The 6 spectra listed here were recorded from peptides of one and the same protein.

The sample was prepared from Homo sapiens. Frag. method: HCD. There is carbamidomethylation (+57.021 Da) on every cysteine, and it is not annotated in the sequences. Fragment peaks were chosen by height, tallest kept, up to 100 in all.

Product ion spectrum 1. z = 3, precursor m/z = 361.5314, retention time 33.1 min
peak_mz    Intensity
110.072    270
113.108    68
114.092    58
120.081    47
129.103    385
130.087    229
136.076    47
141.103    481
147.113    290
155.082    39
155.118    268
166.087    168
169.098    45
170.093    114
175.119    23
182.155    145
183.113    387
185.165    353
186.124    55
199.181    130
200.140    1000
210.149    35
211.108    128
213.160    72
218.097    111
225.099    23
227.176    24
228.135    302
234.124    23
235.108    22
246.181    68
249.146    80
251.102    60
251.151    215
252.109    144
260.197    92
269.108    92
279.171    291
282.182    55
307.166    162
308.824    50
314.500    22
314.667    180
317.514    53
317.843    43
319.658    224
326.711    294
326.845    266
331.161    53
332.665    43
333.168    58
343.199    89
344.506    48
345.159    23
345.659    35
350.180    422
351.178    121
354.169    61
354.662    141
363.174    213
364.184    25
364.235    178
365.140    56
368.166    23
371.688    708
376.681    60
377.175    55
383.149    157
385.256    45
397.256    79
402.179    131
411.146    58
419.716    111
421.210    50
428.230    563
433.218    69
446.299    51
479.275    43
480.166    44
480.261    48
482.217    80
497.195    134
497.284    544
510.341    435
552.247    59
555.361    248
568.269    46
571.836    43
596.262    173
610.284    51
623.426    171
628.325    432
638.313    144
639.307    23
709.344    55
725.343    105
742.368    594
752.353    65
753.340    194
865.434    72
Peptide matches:
1. NIINMHNVK (high, 99%)
Ions assigned:
200.140: a2
371.688: y6++
742.368: y6
428.230: y7++
497.284: y4
628.325: y5
129.103: y1-H2O
228.135: b2
147.113: y1
110.072: H immonium
130.087: y1-NH3
363.174: y6-NH3++
314.667: y5++
383.149: int(NMH)
497.195: int(NMHN)
211.108: b2-NH3
351.178: int(HNV)
419.716: y7-NH3++
725.343: y6-NH3
343.199: y3-NH3
482.217: int(MHNV)
249.146: y4++
246.181: y2
480.261: y4-NH3
479.275: y4-H2O

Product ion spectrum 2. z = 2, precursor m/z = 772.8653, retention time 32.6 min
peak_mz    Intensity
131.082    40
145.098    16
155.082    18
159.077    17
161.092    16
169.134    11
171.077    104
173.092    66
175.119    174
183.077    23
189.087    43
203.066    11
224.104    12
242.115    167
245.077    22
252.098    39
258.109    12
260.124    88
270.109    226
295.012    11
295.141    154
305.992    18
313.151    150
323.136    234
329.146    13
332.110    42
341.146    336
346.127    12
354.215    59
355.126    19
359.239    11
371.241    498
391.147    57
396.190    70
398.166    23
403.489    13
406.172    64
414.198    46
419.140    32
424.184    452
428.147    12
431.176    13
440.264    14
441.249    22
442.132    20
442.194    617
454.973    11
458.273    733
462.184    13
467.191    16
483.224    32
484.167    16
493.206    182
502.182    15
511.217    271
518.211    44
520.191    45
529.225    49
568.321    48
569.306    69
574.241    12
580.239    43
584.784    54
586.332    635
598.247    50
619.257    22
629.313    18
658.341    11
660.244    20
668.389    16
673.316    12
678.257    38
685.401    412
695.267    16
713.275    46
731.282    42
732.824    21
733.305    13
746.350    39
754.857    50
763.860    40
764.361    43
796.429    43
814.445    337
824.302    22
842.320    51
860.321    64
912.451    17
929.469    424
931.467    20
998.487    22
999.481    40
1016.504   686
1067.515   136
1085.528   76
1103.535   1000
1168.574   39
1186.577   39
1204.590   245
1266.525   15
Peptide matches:
1. [-17.0265]-QASATSSDEVQSPVR (high, 99%)
Ions assigned:
1103.535: y10
458.273: y4
1016.504: y9
586.332: y5
442.194: b5
371.241: y3
424.184: b5-H2O
929.469: y8
685.401: y6
814.445: y7
341.146: b4
511.217: b6-H2O
1204.590: y11
323.136: b4-H2O
270.109: b3
175.119: y1
242.115: a3
313.151: a4
171.077: int(TS-H2O)
260.124: int(SAT)
1085.528: y10-H2O
569.306: y5-NH3
173.092: int(AT)
860.321: b9
354.215: y3-NH3
391.147: int(TSSD)
842.320: b9-H2O
598.247: b7-H2O
529.225: b6
568.321: y5-H2O
713.275: b8-H2O
414.198: a5
764.361: precursor-H2O++ iso1
796.429: y7-H2O
189.087: int(TS)
332.110: int(SDE)
731.282: b8
131.082: int(AS-CO)
999.481: y9-NH3
763.860: precursor-H2O++
1186.577: y11-H2O
252.098: b3-H2O
419.140: int(SSDE)
183.077: b2
245.077: int(DE)
441.249: y4-NH3
998.487: y9-H2O
155.082: a2
629.313: y12-H2O++
159.077: int(AS)
912.451: y8-NH3
145.098: int(AT-CO)
161.092: int(TS-CO)
440.264: y4-H2O
431.176: int(SDEV)
673.316: y13-NH3++
203.066: int(SD)

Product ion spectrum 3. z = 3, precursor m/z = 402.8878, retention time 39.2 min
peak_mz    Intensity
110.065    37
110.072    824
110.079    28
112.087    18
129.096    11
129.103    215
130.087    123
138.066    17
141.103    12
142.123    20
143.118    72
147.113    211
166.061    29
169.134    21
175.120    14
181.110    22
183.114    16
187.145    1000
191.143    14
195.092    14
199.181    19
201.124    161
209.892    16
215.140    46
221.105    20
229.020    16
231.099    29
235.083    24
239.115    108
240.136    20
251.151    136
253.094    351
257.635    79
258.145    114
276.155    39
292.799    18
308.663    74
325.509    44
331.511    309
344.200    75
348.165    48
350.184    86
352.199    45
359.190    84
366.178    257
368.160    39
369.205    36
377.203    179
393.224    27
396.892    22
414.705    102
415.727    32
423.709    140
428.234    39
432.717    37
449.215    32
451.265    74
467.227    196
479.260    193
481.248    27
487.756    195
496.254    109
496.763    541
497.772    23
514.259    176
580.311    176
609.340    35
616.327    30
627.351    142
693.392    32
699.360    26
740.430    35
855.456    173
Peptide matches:
1. TLHDIIHTEK (high, 99%)
Ions assigned:
187.145: a2
110.072: H immonium
496.763: y8++
253.094: int(HD)
331.511: y8+++
366.178: int(LHD)
129.103: y1-H2O
147.113: y1
467.227: b4
487.756: y8-H2O++
479.260: int(LHDI)
377.203: y3
514.259: y4
580.311: b5
855.456: y7
627.351: y5
251.151: int(LH)
130.087: y1-NH3
258.145: y2-H2O
496.254: y4-H2O
239.115: int(HT)
359.190: y3-H2O
257.635: y4++
215.140: b2
352.199: b3
368.160: int(HTE)
276.155: y2
428.234: y7++
369.205: y9+++
609.340: y5-H2O
740.430: y6
693.392: b6
415.727: b7++
449.215: b4-H2O
231.099: int(TE)
221.105: int(HT-H2O)

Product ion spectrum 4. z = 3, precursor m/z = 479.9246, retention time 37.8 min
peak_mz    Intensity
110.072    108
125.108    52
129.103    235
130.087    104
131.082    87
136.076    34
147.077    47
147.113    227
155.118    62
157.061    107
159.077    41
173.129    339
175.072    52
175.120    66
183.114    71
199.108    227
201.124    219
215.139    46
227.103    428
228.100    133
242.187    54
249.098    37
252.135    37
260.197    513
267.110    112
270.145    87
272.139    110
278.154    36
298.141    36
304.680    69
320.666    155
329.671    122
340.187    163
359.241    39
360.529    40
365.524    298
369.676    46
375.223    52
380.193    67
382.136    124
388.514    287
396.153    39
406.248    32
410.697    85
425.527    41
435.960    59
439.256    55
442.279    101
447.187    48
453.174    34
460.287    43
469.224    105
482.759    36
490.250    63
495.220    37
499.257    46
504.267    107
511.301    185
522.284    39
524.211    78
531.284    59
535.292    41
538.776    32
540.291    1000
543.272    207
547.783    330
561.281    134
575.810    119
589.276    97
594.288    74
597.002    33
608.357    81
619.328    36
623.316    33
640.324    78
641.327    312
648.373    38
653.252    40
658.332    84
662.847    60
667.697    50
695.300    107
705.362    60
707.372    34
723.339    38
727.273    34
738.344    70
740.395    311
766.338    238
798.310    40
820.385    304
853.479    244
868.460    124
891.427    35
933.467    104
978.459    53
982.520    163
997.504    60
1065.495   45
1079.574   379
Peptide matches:
1. LSSAPEIVHEDLK (high, 99%)
Ions assigned:
540.291: y9++
260.197: y2
1079.574: y9
173.129: a2
641.327: y5
740.395: y6
853.479: y7
129.103: y1-H2O
147.113: y1
201.124: b2
340.187: int(PEI)
982.520: y8
382.136: int(HED)
575.810: y10++
110.072: H immonium
504.267: y4
130.087: y1-NH3
270.145: b3-H2O
183.114: b2-H2O
662.847: y12++
705.362: int(PEIVHE)
531.284: y9-H2O++
439.256: int(PEIV)
242.187: y2-H2O
375.223: y3
495.220: int(HEDL)
298.141: int(APE)
619.328: y11++
482.759: y8-H2O++
623.316: y5-H2O

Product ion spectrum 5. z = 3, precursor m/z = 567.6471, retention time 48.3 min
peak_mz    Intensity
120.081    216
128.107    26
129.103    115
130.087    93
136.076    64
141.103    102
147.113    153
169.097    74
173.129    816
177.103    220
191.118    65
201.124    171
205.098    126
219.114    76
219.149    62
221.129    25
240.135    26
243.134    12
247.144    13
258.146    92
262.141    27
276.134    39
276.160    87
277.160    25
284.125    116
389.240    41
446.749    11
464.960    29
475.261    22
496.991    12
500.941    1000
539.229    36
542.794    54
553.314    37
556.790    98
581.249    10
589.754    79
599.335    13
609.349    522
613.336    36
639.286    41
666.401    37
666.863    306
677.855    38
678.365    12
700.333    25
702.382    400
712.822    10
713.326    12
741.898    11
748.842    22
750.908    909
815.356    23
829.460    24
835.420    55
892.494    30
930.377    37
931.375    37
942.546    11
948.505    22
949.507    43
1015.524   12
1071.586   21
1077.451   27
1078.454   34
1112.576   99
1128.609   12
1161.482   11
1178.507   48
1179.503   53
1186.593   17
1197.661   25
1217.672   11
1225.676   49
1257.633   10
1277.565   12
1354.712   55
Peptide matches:
1. SLPADIRLPEGYLEK (high, 99%)
Ions assigned:
500.941: y13+++
750.908: y13++
173.129: a2
609.349: y10++
702.382: y12++
666.863: y11++
201.124: b2
147.113: y1
284.125: int(PAD)
129.103: y1-H2O
141.103: int(PA-CO)
130.087: y1-NH3
258.146: y2-H2O
169.097: int(PA)
136.076: Y immonium
835.420: y7
389.240: y3
553.314: int(PADIR)
948.505: y8
243.134: int(LE)
741.898: y13-H2O++

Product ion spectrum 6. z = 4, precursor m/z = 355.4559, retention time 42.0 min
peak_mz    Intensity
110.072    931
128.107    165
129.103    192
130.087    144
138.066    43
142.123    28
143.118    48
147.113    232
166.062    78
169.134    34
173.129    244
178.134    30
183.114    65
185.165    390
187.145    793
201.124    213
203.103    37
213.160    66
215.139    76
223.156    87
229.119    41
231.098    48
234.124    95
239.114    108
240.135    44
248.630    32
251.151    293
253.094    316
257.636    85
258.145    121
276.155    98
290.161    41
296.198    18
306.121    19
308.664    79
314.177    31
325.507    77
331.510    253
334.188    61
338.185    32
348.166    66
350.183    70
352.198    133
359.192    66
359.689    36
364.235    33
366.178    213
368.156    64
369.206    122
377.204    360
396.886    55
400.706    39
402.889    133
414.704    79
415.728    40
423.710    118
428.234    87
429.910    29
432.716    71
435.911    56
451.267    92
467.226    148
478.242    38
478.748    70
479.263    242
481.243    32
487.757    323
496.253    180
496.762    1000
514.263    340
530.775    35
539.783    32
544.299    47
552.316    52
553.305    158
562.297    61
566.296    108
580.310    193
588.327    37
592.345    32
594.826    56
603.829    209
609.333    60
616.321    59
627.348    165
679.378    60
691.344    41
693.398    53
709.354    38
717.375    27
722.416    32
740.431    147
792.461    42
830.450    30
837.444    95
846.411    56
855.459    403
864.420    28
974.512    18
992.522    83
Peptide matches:
1. IVTLHDIIHTEK (high, 99%)
Ions assigned:
496.762: y8++
110.072: H immonium
187.145: int(TL-CO)
855.459: y7
185.165: a2
377.204: y3
514.263: y4
487.757: y8-H2O++
253.094: int(HD)
251.151: int(LH)
331.510: y8+++
173.129: int(VT-CO)
479.263: int(LHDI)
147.113: y1
201.124: int(VT)
366.178: int(LHD)
603.829: y10++
129.103: y1-H2O
496.253: y4-H2O
627.348: y5
553.305: y9++
467.226: int(TLHD)
740.431: y6
130.087: y1-NH3
352.198: int(TLH)
402.889: y10+++
369.206: y9+++
258.145: y2-H2O
239.114: int(HT)
276.155: y2
837.444: y7-H2O
451.267: int(VTLH)
223.156: int(LH-CO)
428.234: y7++
257.636: y4++
992.522: y8
215.139: int(TL)
359.192: y3-H2O
213.160: b2
183.114: int(VT-H2O)
368.156: int(HTE)
334.188: int(TLH-H2O)
679.378: b6
609.333: y5-H2O
594.826: y10-H2O++
435.911: y11+++
231.098: int(TE)
544.299: y9-H2O++
792.461: b7
229.119: int(DI)
203.103: int(TE-CO)
364.235: int(IIH)
481.243: int(IHTE)
248.630: y4-H2O++
722.416: y6-H2O
314.177: y5++
974.512: y8-H2O
296.198: b3-H2O

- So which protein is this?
  Cyclin-dependent kinase 16 (CDK16, Q00536).

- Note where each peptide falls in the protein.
  LSSAPEIVHEDLK (63-75), QASATSSDEVQSPVR (84-98), SLPADIRLPEGYLEK (119-133), IVTLHDIIHTEK (223-234), TLHDIIHTEK (225-234), NIINMHNVK (256-264).

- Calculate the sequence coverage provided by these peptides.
  The sequence coverage is 64 of 496 residues, equal to 13%.